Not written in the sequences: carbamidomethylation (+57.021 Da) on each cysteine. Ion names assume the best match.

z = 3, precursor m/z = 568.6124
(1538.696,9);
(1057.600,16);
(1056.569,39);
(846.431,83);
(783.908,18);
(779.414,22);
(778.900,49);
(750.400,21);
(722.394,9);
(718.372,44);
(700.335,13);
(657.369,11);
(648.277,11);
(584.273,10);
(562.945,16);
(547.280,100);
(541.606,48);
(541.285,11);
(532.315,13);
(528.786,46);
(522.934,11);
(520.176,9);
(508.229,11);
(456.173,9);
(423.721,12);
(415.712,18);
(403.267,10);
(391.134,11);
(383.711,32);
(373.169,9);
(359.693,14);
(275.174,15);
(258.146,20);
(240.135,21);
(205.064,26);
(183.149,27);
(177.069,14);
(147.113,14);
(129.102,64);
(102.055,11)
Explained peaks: y1 +K at 147.113, y2 +Q at 275.174, y3 +K at 403.267, y4 +E at 532.315, y6 +GE at 718.372, y6²⁺ at 359.693, y8 +GA at 846.431, y8²⁺ at 423.721, y10 +PI at 1056.569, y10²⁺ at 528.786, y12²⁺ +EK at 657.369, y14²⁺ +GE at 750.400, y15²⁺ +G at 778.900, b2 +M[Oxidation]G at 205.064, b4 +GE at 391.134, b5 +E at 520.176, b6 +K at 648.277, b7²⁺ +P at 373.169, y1-H2O at 129.102, y2-NH3 at 258.146, b5-CH4SO at 456.173, b6-CH4SO at 584.273, a2 at 177.069, prec-CH4SO³⁺ at 547.280, prec-NH3³⁺ at 562.945, Imm-E at 102.055
Sequence: M[Oxidation]GGEEKPIGAGEEKQK
Est. probability: 99%
Also possible: nothing close
Modified residues: oxidation on M1
Elemental formula: C70H118N20O27S
Error: -2.5 ppm
From protein: Threonine--tRNA ligase 1, cytoplasmic (TARS1, P26639)
Organism: Homo sapiens
Order taken from the database: G3-E4, G9-A10, G11-E12

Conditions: The analysed material came from Homo sapiens. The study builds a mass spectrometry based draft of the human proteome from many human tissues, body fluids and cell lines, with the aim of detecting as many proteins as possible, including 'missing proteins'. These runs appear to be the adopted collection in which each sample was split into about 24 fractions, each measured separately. For digestion, trypsin was used. MS2 fragmentation method: HCD.